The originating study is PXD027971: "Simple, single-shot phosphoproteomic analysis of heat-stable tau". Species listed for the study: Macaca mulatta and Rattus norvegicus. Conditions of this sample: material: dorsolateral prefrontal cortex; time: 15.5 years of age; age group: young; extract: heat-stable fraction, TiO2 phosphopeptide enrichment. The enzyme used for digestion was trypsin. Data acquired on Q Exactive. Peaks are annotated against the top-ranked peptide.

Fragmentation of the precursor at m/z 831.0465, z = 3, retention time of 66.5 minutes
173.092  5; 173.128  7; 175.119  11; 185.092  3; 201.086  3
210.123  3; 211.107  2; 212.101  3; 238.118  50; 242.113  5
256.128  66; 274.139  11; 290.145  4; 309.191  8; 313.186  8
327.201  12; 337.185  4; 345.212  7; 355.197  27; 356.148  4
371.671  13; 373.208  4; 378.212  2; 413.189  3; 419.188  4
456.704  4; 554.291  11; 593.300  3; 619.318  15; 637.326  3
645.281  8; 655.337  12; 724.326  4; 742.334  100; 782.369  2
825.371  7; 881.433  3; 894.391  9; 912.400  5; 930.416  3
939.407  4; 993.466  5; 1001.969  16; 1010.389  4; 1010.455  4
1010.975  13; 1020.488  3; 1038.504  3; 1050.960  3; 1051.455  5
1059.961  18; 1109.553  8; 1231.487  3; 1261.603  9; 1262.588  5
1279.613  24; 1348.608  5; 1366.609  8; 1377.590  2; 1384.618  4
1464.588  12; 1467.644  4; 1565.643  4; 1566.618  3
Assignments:
175.119 y1
290.145 y2
419.188 y3
645.281 y5
742.334 y6
371.671 y6 2+
1010.389 y8
1464.588 y12
1565.643 y13
939.407 y16 2+
1059.961 y19 2+
173.092 b2
274.139 b3
373.208 b4
724.326 y6-H2O
413.189 y7-H3PO4 2+
912.400 y8-H3PO4
456.704 y8-H3PO4 2+
1366.609 y12-H3PO4
1467.644 y13-H3PO4
1010.975 y19-H3PO4 2+
1050.960 y19-H2O 2+
1051.455 y19-NH3 2+
256.128 b3-H2O
355.197 b4-H2O
554.291 b12-NH3 2+
345.212 a4
825.371 prec-NH3 3+
185.092 int SP
242.113 int PGS
309.191 int KTP-H2O
313.186 int PSK
327.201 int KTP
Call: ATTVPGSPSKTPEEVST[Phospho]PPEEDR
Assignment confidence: 0.95
Mass error: +0.5 ppm
Explained intensity: 64%
Residues whose order the peaks leave open: A1-T2, P5-S7, P8-K10, P12-V15, S16-T17, P19-E20